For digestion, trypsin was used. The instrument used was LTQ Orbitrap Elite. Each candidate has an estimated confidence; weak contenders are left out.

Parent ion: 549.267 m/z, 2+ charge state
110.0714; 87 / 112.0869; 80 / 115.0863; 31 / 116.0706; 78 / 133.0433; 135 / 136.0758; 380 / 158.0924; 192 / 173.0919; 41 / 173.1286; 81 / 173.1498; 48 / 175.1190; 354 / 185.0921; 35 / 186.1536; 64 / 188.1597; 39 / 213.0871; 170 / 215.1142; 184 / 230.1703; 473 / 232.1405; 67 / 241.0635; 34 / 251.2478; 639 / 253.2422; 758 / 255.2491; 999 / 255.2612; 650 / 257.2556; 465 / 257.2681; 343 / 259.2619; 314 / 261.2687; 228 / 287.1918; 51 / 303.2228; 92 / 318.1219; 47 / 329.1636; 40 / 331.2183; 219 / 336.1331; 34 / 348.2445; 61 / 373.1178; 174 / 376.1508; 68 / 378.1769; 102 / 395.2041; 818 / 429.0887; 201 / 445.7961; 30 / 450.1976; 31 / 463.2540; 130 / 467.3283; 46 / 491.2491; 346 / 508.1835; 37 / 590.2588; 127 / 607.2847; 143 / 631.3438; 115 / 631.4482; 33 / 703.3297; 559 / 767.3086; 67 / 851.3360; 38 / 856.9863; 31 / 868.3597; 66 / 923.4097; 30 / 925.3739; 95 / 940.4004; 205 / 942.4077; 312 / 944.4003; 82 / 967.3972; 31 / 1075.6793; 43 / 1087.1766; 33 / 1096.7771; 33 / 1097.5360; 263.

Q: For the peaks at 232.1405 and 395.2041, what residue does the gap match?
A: The peaks are 163.0636 apart, matching tyrosine (Y) with residue mass 163.0633.

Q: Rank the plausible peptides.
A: (tmt)-TC(cam)PDYGR
Confidence: 98%
Close rivals: none close

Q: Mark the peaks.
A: y3 395.2041 | b4 703.3297 | intact tag 230.1703 | immonium Y 136.0758 | y1 175.1190 | b2 491.2491 | b1 331.2183 | y1-NH3 158.0924 | y2-NH3 215.1142 | internal C(cam)PD 373.1178 | y5 607.2847 | immonium C(cam) 133.0433 | a2 463.2540 | y5-NH3 590.2588 | y3-NH3 378.1769 | a1 303.2228 | immonium R-NH3 112.0869 | internal PDY 376.1508 | y2 232.1405 | y6 767.3086 | b6 923.4097

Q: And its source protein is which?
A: Aldehyde dehydrogenase (A0A3Q2E4Q9), residues 278 to 284 (shared; other genes: 1).

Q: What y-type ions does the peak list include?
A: y1, y2, y3, y5 and y6.

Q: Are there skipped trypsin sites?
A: There are none.

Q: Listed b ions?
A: b1, b2, b4 and b6.